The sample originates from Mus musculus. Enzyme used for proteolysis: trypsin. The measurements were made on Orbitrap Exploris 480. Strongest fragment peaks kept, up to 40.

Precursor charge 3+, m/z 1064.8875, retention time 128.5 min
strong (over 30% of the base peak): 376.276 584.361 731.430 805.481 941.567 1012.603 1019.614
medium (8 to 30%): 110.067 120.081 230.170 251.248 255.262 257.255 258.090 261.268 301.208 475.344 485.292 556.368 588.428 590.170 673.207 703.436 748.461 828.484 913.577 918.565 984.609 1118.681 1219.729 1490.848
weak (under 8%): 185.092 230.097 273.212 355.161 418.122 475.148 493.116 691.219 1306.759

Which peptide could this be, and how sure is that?
(tmt)-APSVFPLAPC(cam)C(cam)GDTPSSTVTLGC(cam)LVK(tmt)
Certainty: secure, 99%

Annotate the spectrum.
| m/z | ion |
|---|---|
| 376.276 | y1 |
| 475.344 | y2 |
| 588.428 | y3 |
| 748.461 | y4 |
| 805.481 | y5 |
| 918.565 | y6 |
| 1019.614 | y7 |
| 1118.681 | y8 |
| 1219.729 | y9 |
| 1306.759 | y10 |
| 1490.848 | y12 |
| 301.208 | b1 |
| 485.292 | b3 |
| 584.361 | b4 |
| 731.430 | b5 |
| 828.484 | b6 |
| 941.567 | b7 |
| 1012.603 | b8 |
| 273.212 | a1 |
| 556.368 | a4 |
| 703.436 | a5 |
| 913.577 | a7 |
| 984.609 | a8 |
| 185.092 | internal PS |
| 230.097 | internal PC(cam)-CO |
| 258.090 | internal PC(cam) |
| 418.122 | internal PC(cam)C(cam) |
| 493.116 | internal C(cam)C(cam)GD |
| 590.170 | internal PC(cam)C(cam)GD |
| 691.219 | internal PC(cam)C(cam)GDT |
| 120.081 | Imm-F |
| 230.170 | whole tag |

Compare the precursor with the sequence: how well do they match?
A theoretical m/z of 1064.8884 puts the error at -0.9 ppm.